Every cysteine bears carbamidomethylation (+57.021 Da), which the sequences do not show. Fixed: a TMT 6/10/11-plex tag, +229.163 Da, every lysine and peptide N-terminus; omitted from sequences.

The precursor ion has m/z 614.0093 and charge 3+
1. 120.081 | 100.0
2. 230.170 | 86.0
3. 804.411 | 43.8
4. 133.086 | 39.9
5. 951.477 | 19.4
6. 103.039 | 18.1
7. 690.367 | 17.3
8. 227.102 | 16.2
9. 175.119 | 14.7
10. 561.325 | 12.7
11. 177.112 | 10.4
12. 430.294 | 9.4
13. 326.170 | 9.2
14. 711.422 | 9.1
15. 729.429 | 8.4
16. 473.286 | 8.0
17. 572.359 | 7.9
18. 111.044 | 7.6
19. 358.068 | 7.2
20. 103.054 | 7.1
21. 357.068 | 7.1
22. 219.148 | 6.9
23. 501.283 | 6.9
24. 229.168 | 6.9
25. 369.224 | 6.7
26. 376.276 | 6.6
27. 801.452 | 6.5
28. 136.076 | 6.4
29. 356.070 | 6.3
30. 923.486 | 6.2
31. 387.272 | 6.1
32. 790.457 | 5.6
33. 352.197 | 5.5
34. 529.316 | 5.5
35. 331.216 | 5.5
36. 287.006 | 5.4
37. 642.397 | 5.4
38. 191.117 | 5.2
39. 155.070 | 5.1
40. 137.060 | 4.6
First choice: TVMENFVAFVD[-18.0106]K
Chance of being right: 0.90
Mods: dehydration on D11 | Chemical formula: C80[13C]8H136N16[15N]2O22S | Monoisotopic mass: 1839.0006 Da | Mass error: +2.9 ppm | Intensity explained: 56% | Cleavages seen: 9 of 11 | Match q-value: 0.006 | Source protein: Albumin (ALB, P02769) | Order taken from the database: V2-M3, A8-F9
Peaks accounted for:
1. 120.081 | 100.0 [immonium F]
2. 230.170 | 86.0 [tag ion]
3. 804.411 | 43.8 [b5]
4. 133.086 | 39.9 [unassigned]
5. 951.477 | 19.4 [b6]
6. 103.039 | 18.1 [unassigned]
7. 690.367 | 17.3 [b4]
8. 227.102 | 16.2 [unassigned]
9. 175.119 | 14.7 [unassigned]
10. 561.325 | 12.7 [b3]
11. 177.112 | 10.4 [unassigned]
12. 430.294 | 9.4 [unassigned]
13. 326.170 | 9.2 [unassigned]
14. 711.422 | 9.1 [unassigned]
15. 729.429 | 8.4 [unassigned]
16. 473.286 | 8.0 [y2]
17. 572.359 | 7.9 [y3]
18. 111.044 | 7.6 [unassigned]
19. 358.068 | 7.2 [unassigned]
20. 103.054 | 7.1 [unassigned]
21. 357.068 | 7.1 [unassigned]
22. 219.148 | 6.9 [unassigned]
23. 501.283 | 6.9 [unassigned]
24. 229.168 | 6.9 [unassigned]
25. 369.224 | 6.7 [unassigned]
26. 376.276 | 6.6 [y1]
27. 801.452 | 6.5 [unassigned]
28. 136.076 | 6.4 [unassigned]
29. 356.070 | 6.3 [unassigned]
30. 923.486 | 6.2 [a6]
31. 387.272 | 6.1 [unassigned]
32. 790.457 | 5.6 [y5]
33. 352.197 | 5.5 [unassigned]
34. 529.316 | 5.5 [unassigned]
35. 331.216 | 5.5 [b1]
36. 287.006 | 5.4 [unassigned]
37. 642.397 | 5.4 [unassigned]
38. 191.117 | 5.2 [unassigned]
39. 155.070 | 5.1 [unassigned]
40. 137.060 | 4.6 [unassigned]

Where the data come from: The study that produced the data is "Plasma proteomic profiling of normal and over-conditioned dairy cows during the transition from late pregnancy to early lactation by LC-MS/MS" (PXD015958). Species of origin: Bos taurus. The study asks how the plasma proteome of dairy cows changes during the transition from late pregnancy to early lactation, and whether it differs between over-conditioned (high body condition score) and normal cows. Plasma from 5 cows per group at days -49, +7 and +21 relative to calving was measured by TMT 10plex quantitative proteomics, with a pooled internal standard in each plex. Proteins were subjected to digestion with trypsin. Instrument of acquisition: Q Exactive Plus.